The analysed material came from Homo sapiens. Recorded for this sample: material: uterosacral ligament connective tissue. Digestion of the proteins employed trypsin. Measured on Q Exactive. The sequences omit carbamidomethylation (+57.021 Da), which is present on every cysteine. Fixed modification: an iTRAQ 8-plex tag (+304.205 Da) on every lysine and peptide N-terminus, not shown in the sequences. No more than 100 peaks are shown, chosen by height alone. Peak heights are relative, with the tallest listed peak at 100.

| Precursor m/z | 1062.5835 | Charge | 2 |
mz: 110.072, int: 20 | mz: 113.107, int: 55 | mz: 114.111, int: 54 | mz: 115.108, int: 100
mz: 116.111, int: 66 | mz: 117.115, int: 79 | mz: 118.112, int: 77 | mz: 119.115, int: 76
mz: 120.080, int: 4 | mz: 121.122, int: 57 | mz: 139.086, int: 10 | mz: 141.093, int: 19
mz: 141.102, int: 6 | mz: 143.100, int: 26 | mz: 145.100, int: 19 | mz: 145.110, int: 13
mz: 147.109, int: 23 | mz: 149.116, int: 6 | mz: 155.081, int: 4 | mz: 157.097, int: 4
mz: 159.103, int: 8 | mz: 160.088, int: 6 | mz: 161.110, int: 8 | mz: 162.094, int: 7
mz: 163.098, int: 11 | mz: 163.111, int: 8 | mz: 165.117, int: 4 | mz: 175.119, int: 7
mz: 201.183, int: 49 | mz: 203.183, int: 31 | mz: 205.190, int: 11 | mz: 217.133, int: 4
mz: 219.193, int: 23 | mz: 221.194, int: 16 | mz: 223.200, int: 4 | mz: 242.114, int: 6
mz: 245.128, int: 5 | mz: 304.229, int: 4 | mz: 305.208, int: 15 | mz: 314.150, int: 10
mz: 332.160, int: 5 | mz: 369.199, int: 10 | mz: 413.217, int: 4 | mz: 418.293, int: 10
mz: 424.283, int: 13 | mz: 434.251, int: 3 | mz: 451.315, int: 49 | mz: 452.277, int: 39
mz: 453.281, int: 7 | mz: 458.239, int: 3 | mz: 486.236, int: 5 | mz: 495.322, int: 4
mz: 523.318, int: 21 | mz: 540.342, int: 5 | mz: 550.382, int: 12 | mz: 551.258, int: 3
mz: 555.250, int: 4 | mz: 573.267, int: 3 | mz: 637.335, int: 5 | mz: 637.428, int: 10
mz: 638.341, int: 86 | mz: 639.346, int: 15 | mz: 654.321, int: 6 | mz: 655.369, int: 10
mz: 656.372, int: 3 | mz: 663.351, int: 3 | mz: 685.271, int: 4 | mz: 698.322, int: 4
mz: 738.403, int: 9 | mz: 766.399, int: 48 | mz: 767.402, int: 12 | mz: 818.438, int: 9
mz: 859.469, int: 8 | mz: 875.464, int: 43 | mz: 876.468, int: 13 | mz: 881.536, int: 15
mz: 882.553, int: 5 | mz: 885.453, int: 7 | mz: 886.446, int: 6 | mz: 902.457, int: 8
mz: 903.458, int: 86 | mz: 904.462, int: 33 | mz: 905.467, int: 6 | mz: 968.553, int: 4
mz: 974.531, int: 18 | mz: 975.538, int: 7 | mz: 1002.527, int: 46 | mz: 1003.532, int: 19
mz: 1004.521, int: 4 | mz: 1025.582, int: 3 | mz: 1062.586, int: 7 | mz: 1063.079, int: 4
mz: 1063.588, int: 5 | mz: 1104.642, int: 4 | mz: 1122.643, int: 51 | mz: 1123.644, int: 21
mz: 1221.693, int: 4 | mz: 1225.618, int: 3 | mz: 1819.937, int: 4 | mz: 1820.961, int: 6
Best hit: FADQHVPGSPFSVK
Chance of being right: 99%
Elemental formula: C84[13C]14H150N24[15N]2O26
Share of listed intensity explained: 74%
Bonds covered: 11 of 13
Measured neutral mass: 2123.152 Da
Assignments:
110.07 imm. H
113.11 reporter
114.11 reporter
115.11 reporter
116.11 reporter
117.12 reporter
118.11 reporter
119.12 reporter
121.12 reporter
155.08 internal PG
217.13 internal PF-CO
242.11 internal PGS
245.13 internal PF
305.21 whole tag
314.15 internal SPF-H2O
332.16 internal SPF
424.28 a1
451.32 y1
452.28 b1
453.28 b1 M+1
495.32 a2
523.32 b2
550.38 y2
573.27 internal PGSPFS
638.34 b3
639.35 b3 M+1
738.40 a4
766.40 b4
767.40 b4 M+1
875.46 a5
876.47 a5 M+1
881.54 y5
885.45 b5-H2O
903.46 b5
904.46 b5 M+1
905.47 b5 M+2
968.55 y6
974.53 a6
975.54 a6 M+1
1002.53 b6
1003.53 b6 M+1
1025.58 y7
1062.59 prec(2+)
1063.08 prec(2+) M+1
1063.59 prec(2+) M+2
1104.64 y8-H2O
1122.64 y8
1123.64 y8 M+1
1221.69 y9
1225.62 b9-H2O